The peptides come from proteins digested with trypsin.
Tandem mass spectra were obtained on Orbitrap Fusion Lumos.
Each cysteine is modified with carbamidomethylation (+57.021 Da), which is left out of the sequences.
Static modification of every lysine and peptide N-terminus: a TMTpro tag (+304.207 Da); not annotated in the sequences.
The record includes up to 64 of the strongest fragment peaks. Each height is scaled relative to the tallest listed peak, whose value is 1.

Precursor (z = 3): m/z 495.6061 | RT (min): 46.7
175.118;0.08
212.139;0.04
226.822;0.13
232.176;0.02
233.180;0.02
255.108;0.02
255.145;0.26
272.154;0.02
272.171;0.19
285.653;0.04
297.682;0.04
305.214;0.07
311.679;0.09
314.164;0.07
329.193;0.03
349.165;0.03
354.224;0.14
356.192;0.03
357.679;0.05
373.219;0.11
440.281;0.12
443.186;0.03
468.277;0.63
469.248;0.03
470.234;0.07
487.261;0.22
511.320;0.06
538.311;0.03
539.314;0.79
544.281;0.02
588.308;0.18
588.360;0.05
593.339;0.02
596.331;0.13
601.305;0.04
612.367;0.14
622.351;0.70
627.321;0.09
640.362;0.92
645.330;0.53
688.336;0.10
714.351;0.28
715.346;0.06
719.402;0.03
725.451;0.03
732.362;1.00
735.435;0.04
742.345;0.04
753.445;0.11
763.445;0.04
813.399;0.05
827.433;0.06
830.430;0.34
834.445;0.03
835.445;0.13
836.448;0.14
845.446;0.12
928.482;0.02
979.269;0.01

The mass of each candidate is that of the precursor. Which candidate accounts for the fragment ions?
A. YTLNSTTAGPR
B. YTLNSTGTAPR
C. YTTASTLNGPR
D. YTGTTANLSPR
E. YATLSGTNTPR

E, which is YATLSGTNTPR. Matched b and y ions by option: 4 for A, 3 for B, 4 for C, 4 for D and 12 for E.

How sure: high
Annotated peaks: 175.118 [y1] | 272.171 [y2] | 373.219 [y3] | 487.261 [y4] | 588.308 [y5] | 645.330 [y6] | 732.362 [y7] | 845.446 [y8] | 468.277 [b1] | 539.314 [b2] | 640.362 [b3] | 753.445 [b4] | 255.145 [y2-17] | 356.192 [y3-17] | 469.248 [y4-18] | 470.234 [y4-17] | 285.653 [y5-18^2+] | 627.321 [y6-18] | 314.164 [y6-18^2+] | 714.351 [y7-18] | 357.679 [y7-18^2+] | 827.433 [y8-18] | 928.482 [y9-18] | 622.351 [b3-18] | 735.435 [b4-18] | 440.281 [a1] | 511.320 [a2] | 612.367 [a3] | 725.451 [a4] | 305.214 [whole tag]